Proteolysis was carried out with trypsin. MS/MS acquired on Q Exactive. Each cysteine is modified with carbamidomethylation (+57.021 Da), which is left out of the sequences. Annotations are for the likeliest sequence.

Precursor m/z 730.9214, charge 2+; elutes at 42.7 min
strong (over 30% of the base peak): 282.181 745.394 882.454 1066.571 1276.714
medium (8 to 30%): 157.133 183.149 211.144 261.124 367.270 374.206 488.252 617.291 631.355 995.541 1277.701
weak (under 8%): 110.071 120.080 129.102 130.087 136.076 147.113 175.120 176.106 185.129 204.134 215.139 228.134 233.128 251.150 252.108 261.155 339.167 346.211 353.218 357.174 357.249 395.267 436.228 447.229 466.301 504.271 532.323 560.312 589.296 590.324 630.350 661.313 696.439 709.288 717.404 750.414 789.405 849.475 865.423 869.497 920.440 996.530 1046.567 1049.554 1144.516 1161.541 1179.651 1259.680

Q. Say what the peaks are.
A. [(175.120, "y1 +R"), (447.229, "y4 +NSA"), (560.312, "y5 +L"), (631.355, "y6 +A"), (745.394, "y7 +N"), (882.454, "y8 +H"), (995.541, "y9 +I"), (1066.571, "y10 +A"), (1179.651, "y11 +I"), (590.324, "y11^2"), (1276.714, "y12 +P"), (185.129, "b2 +AI"), (282.181, "b3 +P"), (395.267, "b4 +I"), (466.301, "b5 +A"), (865.423, "y8-NH3"), (1049.554, "y10-NH3"), (1259.680, "y12-NH3"), (630.350, "y12-NH3^2"), (157.133, "a2"), (367.270, "a4"), (183.149, "int(IP-CO)"), (211.144, "int(IP)"), (228.134, "int(LN)"), (251.150, "int(IH)"), (252.108, "int(HN)"), (436.228, "int(AIHN)"), (532.323, "int(PIAIH)"), (110.071, "immonium H")]

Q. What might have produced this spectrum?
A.
1. AIPIAIHNALNSAR (0.99)

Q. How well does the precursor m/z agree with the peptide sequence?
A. Calculation gives m/z 730.9202, hence an error of +1.6 ppm.

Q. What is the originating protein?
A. Indole-3-acetaldehyde oxidase (LOC724933, A0A7M7IGD2), residues 1223 to 1236.

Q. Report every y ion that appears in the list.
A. y1, y4, y5, y6, y7, y8, y9, y10, y11 and y12.